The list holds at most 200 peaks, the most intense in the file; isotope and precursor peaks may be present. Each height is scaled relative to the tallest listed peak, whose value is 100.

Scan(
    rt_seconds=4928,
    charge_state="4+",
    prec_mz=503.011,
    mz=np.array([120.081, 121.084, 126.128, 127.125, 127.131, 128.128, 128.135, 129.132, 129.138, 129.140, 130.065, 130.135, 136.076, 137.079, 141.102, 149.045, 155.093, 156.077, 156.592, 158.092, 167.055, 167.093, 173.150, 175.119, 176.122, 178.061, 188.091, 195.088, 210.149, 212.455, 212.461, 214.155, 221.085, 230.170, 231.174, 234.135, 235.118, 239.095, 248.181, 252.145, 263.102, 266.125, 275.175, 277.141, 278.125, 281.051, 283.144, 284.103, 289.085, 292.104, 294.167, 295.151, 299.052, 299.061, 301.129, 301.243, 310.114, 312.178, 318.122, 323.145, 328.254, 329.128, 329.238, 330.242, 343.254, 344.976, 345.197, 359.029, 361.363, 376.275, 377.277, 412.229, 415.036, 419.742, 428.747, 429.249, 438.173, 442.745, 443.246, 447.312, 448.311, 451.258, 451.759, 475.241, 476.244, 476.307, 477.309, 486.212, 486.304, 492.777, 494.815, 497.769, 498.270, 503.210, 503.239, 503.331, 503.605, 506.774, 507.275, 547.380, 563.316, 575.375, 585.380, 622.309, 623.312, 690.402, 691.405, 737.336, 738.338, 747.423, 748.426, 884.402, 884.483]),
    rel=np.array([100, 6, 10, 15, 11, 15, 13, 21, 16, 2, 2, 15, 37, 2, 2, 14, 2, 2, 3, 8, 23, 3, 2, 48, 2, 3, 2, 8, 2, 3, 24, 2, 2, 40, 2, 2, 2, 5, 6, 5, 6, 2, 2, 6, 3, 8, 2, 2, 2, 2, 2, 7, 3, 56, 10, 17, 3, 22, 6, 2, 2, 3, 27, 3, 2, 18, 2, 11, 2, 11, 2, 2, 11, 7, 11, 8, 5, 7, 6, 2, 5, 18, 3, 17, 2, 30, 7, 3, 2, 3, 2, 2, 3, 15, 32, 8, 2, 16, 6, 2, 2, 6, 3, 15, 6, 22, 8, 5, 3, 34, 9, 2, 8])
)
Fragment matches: 175.119 is y1 +R; 312.178 is y2 +H; 156.592 is y2(2+); 475.241 is y3 +Y; 622.309 is y4 +F; 737.336 is y5 +D; 884.402 is y6 +F; 329.238 is b1 +(tmt)-V; 476.307 is b2 +F; 575.375 is b3 +V; 690.402 is b4 +D; 747.423 is b5 +G; 884.483 is b6 +H; 442.745 is b6(2+); 506.774 is b7(2+) +Q; 563.316 is b8(2+) +L; 158.092 is y1-NH3; 294.167 is y2-H2O; 295.151 is y2-NH3; 497.769 is b7-H2O(2+); 301.243 is a1; 448.311 is a2; 547.380 is a3; 167.093 is internal-GH-CO; 195.088 is internal-GH; 263.102 is internal-FD; 266.125 is internal-HQ; 301.129 is internal-YH; 310.114 is internal-DGH; 323.145 is internal-GHQ; 438.173 is internal-DGHQ; 120.081 is F immonium; 136.076 is Y immonium; 230.170 is intact tag; 126.128 is reporter; 127.125 is reporter; 127.131 is reporter; 128.128 is reporter; 128.135 is reporter; 129.132 is reporter; 129.138 is reporter; 129.140 is reporter; 130.135 is reporter; 121.084 is F immonium iso1; 137.079 is Y immonium iso1; 176.122 is y1 iso1; 231.174 is intact tag iso1; 330.242 is b1 iso1; 443.246 is b6(2+) iso1; 476.244 is y3 iso1; 477.309 is b2 iso1; 507.275 is b7(2+) iso1; 623.312 is y4 iso1; 691.405 is b4 iso1; 738.338 is y5 iso1; 748.426 is b5 iso1
ID: (tmt)-VFVDGHQLFDFYHR (confidence 99%)
Modifications: a TMT 6/10/11-plex tag on the N-terminus; Elemental formula: C93[13C]4H134N23[15N]O23; Explained intensity: 65%; Cleavages seen: 13 of 13; Protein match: Galectin-related protein (Lgalsl, Q8VED9); Organism: Mus musculus; Stretches of unproven order: none

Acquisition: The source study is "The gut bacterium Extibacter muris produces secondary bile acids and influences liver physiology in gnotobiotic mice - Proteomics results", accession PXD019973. Species sampled: Mus musculus. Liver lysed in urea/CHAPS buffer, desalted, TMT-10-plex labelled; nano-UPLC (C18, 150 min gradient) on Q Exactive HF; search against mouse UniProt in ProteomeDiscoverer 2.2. The sample: material: liver. Enzyme: trypsin. These spectra were measured on Q Exactive HF.